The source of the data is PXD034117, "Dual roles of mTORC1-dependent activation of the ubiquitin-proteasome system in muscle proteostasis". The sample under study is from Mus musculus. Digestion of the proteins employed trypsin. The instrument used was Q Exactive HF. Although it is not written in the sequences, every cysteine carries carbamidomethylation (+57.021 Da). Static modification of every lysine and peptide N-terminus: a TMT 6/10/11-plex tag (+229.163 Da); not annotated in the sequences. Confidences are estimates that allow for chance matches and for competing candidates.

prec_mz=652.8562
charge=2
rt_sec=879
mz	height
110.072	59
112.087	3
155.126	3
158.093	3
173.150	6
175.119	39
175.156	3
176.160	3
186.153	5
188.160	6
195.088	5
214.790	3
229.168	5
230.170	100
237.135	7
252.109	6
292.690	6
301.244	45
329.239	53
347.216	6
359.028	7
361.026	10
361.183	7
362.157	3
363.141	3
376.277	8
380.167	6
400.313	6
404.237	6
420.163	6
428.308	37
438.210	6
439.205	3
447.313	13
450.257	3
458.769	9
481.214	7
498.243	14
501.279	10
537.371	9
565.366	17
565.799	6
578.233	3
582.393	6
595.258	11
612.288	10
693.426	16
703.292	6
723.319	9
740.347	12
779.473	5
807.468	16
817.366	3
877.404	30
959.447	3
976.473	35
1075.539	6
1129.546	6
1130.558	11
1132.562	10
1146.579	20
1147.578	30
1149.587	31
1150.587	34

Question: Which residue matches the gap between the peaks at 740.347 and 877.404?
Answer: The distance between the peaks is 137.057, which fits the residue mass of histidine (H), 137.059.

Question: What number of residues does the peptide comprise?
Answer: Its length is 9 residues.

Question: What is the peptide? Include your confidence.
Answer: VVHQNHGER
Estimated confidence: 99%
Other contenders: n/a

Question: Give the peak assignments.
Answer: 110.072 is imm H | 112.087 is imm R-NH3 | 158.093 is y_1-NH3 | 175.119 is y_1 | 195.088 is int. HG | 230.170 is intact tag | 237.135 is int. VH | 252.109 is int. NH | 301.244 is a_1 | 329.239 is b_1 | 347.216 is b_4++ | 361.183 is y_3 | 380.167 is int. HQN | 400.313 is a_2 | 404.237 is b_5++ | 428.308 is b_2 | 439.205 is y_7++ | 481.214 is y_4-NH3 | 498.243 is y_4 | 501.279 is b_7++ | 537.371 is a_3 | 565.366 is b_3 | 565.799 is b_8++ | 595.258 is y_5-NH3 | 612.288 is y_5 | 693.426 is b_4 | 723.319 is y_6-NH3 | 740.347 is y_6 | 779.473 is a_5 | 807.468 is b_5 | 877.404 is y_7 | 959.447 is y_8-NH3 | 976.473 is y_8